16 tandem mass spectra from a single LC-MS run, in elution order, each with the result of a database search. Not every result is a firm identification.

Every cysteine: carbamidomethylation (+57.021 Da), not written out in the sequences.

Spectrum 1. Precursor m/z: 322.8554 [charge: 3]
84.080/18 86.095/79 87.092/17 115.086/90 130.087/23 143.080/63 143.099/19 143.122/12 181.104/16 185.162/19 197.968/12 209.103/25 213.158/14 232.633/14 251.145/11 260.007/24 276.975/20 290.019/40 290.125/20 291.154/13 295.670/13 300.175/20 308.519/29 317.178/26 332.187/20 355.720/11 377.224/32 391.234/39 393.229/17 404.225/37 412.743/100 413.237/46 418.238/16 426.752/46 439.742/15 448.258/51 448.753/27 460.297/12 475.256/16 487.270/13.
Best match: AAAHLKGGAK[+43.0058]
Est. probability: 60%
Alternative assignments: AAAHLK[+43.0058]GGAK (25%)
Same sequence; the site is what is uncertain.
Peak annotations for the first candidate: Imm-K-NH3 84.080, Imm-L/I 86.095, a2+ 115.086, b2+ 143.080, internal AH 209.103, b5++ 232.633, y6-NH3++ 300.175, p-NH3+++ 317.178, y7++ 377.224, y8-NH3++ 404.225, y8++ 412.743, y9-NH3++ 439.742, y9++ 448.258

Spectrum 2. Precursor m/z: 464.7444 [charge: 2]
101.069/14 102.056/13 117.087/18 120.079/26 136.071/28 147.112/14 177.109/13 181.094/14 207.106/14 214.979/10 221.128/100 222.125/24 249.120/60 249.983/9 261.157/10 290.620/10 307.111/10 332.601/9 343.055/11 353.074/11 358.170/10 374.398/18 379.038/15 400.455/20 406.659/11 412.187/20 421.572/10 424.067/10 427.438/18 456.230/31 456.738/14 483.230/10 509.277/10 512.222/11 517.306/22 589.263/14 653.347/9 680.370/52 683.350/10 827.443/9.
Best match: TFYAGK[+43.0058]AK
Est. probability: 70%
Alternative assignments: TFYAGKAK[+43.0058] (15%)
Same sequence; the site is what is uncertain.
Peak annotations for the first candidate: Imm-F 120.079, y1+ 147.112, a2+ 221.128, b2+ 249.120, b3+ 412.187, p-NH3++ 456.230, b4+ 483.230, y5+ 517.306, y6+ 680.370, y7+ 827.443

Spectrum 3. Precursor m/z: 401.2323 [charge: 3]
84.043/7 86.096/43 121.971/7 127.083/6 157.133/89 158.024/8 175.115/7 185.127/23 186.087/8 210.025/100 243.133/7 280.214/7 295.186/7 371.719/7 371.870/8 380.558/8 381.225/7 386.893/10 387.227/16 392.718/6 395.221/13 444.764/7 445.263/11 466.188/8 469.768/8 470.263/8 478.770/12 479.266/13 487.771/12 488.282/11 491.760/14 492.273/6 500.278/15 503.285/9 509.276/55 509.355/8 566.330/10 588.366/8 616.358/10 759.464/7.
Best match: AIEEKAELKK[+43.0058]
Est. probability: 15%
Alternative assignments: AIEEK[+43.0058]AELKK (15%)
Same sequence; the site is what is uncertain.
Peak annotations for the first candidate: Imm-L/I 86.096, a2+ 157.133, b2+ 185.127, internal IE 243.133, p-H2O+++ 395.221, y7++ 444.764, y8-H2O++ 500.278, y8++ 509.276, y6+ 759.464

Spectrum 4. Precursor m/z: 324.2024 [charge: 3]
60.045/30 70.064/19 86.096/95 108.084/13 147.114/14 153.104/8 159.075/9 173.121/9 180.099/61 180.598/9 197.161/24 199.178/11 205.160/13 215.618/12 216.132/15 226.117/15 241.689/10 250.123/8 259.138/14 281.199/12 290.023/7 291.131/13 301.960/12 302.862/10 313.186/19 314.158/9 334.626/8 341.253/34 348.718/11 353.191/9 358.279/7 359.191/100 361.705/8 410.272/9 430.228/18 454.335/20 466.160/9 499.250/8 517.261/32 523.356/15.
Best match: KVIISAPS[+27.9949]K
Est. probability: 85%
Alternative assignments: none
Peak annotations: Imm-S 60.045, Imm-P 70.064, Imm-L/I 86.096, y1+ 147.114, internal SA 159.075, y3++ 180.099, y4++ 215.618, y5++ 259.138, b3+ 341.253, y3+ 359.191, y4+ 430.228, b4+ 454.335, y5-H2O+ 499.250, y5+ 517.261, b5-H2O+ 523.356

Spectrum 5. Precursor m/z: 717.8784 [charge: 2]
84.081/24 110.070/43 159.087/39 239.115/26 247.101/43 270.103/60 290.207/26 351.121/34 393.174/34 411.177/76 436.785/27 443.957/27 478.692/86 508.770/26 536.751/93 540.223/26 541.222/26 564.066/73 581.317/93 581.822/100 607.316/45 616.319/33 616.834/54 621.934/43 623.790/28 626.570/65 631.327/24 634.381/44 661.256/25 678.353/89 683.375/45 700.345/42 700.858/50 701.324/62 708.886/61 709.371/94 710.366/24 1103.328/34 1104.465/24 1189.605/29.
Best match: WSHELVNHSVVK
Est. probability: 40%
Alternative assignments: none
Peak annotations: Imm-K-NH3 84.081, Imm-H 110.070, b3-H2O+ 393.174, b3+ 411.177, b9-H2O++ 536.751, b4+ 540.223, y10++ 581.317, y10++ isotope 581.822, y11-NH3++ 616.319, y6+ 683.375, p-H2O++ 708.886, p-NH3++ 709.371

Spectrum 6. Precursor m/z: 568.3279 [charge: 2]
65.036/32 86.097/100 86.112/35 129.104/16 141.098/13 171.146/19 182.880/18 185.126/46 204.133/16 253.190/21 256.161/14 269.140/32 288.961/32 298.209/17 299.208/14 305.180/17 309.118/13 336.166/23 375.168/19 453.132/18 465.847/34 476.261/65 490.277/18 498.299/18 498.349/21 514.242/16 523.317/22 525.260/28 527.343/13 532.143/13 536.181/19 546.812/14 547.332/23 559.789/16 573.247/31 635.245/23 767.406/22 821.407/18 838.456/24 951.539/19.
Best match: IAIAK[+43.0058]AGYTGK
Est. probability: 90%
Alternative assignments: none
Peak annotations: Imm-L/I 86.097, b2+ 185.126, y2+ 204.133, b3+ 298.209, y3+ 305.180, y9++ 476.261, b5-NH3+ 523.317, y5+ 525.260, y7+ 767.406, y8-NH3+ 821.407, y8+ 838.456, y9+ 951.539

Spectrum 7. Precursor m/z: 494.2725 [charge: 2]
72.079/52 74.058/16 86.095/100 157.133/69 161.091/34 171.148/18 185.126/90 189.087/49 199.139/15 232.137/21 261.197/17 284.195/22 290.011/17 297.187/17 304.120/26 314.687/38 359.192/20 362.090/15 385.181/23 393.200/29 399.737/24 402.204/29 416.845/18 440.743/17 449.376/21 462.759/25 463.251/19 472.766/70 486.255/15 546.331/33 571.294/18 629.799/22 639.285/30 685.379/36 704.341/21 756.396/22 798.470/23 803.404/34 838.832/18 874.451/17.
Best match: LAVDK[+43.0058]WGR
Est. probability: 75%
Alternative assignments: none
Peak annotations: Imm-V 72.079, Imm-L/I 86.095, a2+ 157.133, b2+ 185.126, y2+ 232.137, b3+ 284.195, y6-H2O++ 393.200, y6++ 402.204, y5+ 704.341, b6+ 756.396, y6+ 803.404, y7+ 874.451

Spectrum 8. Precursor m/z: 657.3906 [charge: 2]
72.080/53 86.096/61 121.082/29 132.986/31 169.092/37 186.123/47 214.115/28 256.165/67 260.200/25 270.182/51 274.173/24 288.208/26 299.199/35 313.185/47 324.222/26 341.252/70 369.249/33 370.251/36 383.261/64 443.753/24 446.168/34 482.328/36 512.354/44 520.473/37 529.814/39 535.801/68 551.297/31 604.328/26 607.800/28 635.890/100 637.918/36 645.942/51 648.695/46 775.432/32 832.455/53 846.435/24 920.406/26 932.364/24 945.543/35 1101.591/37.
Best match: VGVIIGK[+43.0058]GGETIK
Est. probability: 90%
Alternative assignments: none
Peak annotations: Imm-V 72.080, Imm-L/I 86.096, b3+ 256.165, y2+ 260.200, internal GVI 270.182, a4+ 341.252, b4+ 369.249, b5+ 482.328, y10++ 529.814, y6+ 604.328, y7+ 775.432, y8+ 832.455, y9+ 945.543

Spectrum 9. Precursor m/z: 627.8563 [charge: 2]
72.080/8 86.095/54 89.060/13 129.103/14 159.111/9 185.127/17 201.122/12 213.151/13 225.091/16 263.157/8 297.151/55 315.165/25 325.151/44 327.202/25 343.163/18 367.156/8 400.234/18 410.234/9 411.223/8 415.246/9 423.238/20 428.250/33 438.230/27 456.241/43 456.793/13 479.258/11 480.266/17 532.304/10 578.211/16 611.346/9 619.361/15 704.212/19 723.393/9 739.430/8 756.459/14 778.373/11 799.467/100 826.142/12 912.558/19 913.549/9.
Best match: unknown

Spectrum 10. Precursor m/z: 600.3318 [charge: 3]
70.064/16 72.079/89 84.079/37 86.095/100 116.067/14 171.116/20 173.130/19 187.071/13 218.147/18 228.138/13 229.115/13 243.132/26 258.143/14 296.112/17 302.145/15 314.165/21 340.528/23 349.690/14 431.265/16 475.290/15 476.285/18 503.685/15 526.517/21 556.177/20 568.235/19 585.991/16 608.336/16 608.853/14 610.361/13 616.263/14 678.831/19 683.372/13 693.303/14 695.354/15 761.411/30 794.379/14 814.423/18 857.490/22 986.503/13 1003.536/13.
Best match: LNLEAVGVELDK[+43.0058]TGAVK
Est. probability: 15%
Alternative assignments: LNLEAVGVELDKTGAVK[+43.0058] (15%)
Same sequence; the site is what is uncertain.
Peak annotations for the first candidate: Imm-V 72.079, Imm-L/I 86.095, b2+ 228.138, y5+ 475.290, y7+ 761.411, y9-NH3+ 986.503, y9+ 1003.536

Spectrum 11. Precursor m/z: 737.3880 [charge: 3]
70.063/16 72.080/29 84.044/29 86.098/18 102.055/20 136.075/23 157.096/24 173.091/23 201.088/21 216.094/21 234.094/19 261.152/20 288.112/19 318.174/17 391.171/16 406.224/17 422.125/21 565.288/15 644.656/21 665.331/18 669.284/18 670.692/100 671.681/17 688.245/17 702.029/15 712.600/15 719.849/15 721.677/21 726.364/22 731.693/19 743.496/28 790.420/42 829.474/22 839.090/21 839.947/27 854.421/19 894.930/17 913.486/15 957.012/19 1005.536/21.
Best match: unidentified

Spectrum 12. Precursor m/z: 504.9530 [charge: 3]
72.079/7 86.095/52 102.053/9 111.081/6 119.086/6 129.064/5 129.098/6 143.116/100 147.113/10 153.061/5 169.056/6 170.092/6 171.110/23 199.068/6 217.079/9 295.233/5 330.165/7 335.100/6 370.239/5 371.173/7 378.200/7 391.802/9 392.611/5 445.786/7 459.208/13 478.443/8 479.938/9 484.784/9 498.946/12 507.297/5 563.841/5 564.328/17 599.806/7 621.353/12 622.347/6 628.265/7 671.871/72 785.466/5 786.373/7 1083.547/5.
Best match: GITDIEVHFLQIK
Est. probability: 99%
Alternative assignments: none
Peak annotations: Imm-V 72.079, Imm-L/I 86.095, a2+ 143.116, y1+ 147.113, b2+ 171.110, internal ITD 330.165, internal TDIE 459.208, p-H2O+++ 498.946, y8++ 507.297, y9++ 563.841, y10++ 621.353, y11++ 671.871, y6+ 785.466

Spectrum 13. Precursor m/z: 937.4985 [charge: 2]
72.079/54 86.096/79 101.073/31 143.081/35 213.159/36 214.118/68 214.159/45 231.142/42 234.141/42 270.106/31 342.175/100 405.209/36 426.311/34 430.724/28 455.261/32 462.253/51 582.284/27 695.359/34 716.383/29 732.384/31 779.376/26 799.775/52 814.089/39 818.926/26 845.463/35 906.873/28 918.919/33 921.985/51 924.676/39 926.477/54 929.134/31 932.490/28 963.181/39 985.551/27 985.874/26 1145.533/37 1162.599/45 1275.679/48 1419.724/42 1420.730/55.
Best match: VNQIGSITESIQAALDSK
Est. probability: 99%
Alternative assignments: none
Peak annotations: Imm-V 72.079, Imm-L/I 86.096, internal AA 143.081, b2+ 214.118, y2+ 234.141, b3+ 342.175, b4+ 455.261, y4+ 462.253, b6-NH3+ 582.284, b7-NH3+ 695.359, y7+ 732.384, y8+ 845.463, y9+ 932.490, y11+ 1162.599, y12+ 1275.679, y14+ 1419.724, y14+ isotope 1420.730

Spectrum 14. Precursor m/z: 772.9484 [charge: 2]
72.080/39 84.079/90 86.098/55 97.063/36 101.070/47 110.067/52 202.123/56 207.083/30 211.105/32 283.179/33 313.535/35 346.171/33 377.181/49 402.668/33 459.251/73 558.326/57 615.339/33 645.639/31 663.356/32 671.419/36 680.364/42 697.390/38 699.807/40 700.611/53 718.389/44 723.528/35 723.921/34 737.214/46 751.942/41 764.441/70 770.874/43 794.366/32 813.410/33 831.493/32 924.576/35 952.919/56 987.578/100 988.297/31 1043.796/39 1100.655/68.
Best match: VSSK[+43.0058]IGVIESLLEK
Est. probability: 35%
Alternative assignments: none
Peak annotations: Imm-V 72.080, Imm-L/I 86.098, internal SSK[+43.0058] 346.171, b5+ 558.326, b6+ 615.339, b7-NH3+ 697.390, y6+ 718.389, p-NH3++ 764.441, y7+ 831.493, y9+ 987.578, y10+ 1100.655

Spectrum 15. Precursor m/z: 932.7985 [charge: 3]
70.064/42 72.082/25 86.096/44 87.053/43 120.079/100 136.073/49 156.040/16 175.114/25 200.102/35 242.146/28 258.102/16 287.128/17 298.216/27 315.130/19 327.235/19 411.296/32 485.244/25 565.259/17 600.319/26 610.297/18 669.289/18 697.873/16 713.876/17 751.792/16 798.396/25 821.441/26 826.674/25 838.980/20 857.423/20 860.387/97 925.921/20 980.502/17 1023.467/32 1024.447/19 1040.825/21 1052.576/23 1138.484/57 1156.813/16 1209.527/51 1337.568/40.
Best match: ILAIGTANPSNFFIQADYPDYYFR
Est. probability: 90%
Alternative assignments: none
Peak annotations: Imm-P 70.064, Imm-L/I 86.096, Imm-F 120.079, Imm-Y 136.073, internal QA 200.102, b3+ 298.216, internal QAD 315.130, b4+ 411.296, y3+ 485.244, y10++ 669.289, y6+ 860.387, y7+ 1023.467, b11+ 1052.576, y8+ 1138.484, y9+ 1209.527, y10+ 1337.568

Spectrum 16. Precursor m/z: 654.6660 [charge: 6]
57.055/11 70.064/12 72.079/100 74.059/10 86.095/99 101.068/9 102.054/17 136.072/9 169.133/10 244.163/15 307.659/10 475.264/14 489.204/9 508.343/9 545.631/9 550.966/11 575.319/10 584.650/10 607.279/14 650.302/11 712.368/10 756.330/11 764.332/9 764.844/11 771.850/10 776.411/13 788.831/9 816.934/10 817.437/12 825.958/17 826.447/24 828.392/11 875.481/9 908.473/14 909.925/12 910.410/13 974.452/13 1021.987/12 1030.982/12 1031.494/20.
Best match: VPVLVHHDKPLAESQVILEYIDETWENYPILPK + a calcium ion in place of two protons (+37.947 Da) (site open)
Est. probability: 40%
Alternative assignments: none
Peak annotations: Imm-P 70.064, Imm-V 72.079, y1++ 74.059, Imm-L/I 86.095, Imm-E 102.054, a2+ 169.133, y2+ 244.163, b5+ 508.343, b15+++ 550.966, y12++ 771.850, b15-H2O++ 816.934, b15-NH3++ 817.437, b15++ 825.958, y13++ 828.392, b16++ 875.481, y14++ 909.925, y15++ 974.452, y16-H2O++ 1021.987, y16++ 1030.982

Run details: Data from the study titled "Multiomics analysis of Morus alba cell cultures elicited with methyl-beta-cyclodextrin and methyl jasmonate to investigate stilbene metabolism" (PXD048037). Sampled organism(s): Morus alba. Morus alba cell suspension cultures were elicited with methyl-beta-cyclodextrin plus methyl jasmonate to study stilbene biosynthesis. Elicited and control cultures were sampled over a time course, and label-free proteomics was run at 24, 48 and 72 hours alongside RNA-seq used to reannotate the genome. Sample details: material: suspension culture cells; extract: total protein, phenol extraction, tryptic digest. For digestion, trypsin was used. Peptides were fragmented with CID and the spectra were recorded on 6550 iFunnel Q-TOF LC/MS.